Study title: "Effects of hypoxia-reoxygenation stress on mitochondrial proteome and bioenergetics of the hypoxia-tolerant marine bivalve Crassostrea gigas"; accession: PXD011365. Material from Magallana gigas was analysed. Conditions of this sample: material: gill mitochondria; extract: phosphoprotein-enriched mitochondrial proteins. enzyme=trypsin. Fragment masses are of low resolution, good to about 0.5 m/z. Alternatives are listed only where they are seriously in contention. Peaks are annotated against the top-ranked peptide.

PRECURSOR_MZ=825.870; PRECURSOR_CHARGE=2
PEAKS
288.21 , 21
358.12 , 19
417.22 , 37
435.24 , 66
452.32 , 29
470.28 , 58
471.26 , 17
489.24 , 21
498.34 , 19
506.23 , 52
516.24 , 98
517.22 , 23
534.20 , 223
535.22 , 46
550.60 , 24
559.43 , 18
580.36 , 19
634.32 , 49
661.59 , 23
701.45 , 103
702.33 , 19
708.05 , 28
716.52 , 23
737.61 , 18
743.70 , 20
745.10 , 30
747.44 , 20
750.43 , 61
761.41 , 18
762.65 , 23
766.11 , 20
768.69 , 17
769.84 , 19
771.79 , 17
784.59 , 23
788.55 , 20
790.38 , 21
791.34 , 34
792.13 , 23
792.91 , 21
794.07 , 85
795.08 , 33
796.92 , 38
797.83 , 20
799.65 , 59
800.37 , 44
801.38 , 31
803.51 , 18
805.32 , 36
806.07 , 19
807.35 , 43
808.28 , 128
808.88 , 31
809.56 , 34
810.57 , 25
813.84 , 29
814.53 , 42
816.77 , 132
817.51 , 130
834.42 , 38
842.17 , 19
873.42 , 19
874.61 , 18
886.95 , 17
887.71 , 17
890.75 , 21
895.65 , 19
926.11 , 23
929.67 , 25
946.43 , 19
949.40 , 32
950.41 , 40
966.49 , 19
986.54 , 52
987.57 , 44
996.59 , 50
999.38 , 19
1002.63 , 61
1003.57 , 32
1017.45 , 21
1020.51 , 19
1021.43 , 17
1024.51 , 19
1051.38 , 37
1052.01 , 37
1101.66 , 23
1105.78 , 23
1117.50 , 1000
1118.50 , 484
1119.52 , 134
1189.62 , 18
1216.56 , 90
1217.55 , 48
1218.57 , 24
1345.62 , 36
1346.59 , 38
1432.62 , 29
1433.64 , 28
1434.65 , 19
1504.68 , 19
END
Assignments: y5 at 634.32, y7 at 834.42, y8 at 949.40, y10 at 1117.50, y11 at 1216.56, y12 at 1345.62, y13 at 1432.62, b4 at 435.24, b5 at 534.20, b10 at 1017.45, b14 at 1504.68, b3-H2O at 288.21, b4-H2O at 417.22, b5-H2O at 516.24, a5 at 506.23, prec-H2O 2+ at 816.77, b5 isotope at 535.22, y10 isotope at 1118.50, y11 isotope at 1217.55, y12 isotope at 1346.59, y13 isotope at 1433.64
Best hit: M[Oxidation]ASEVPADSLGDEWK
How sure: 0.99
Calculated mass: 1649.7243 Da; Intensity explained: 50%; Bonds covered: 8 of 14; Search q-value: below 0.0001; Precursor neutral mass: 1649.725 Da; Order not shown by the fragments: M1-A2, P6-A7, S9-L10, G11-W14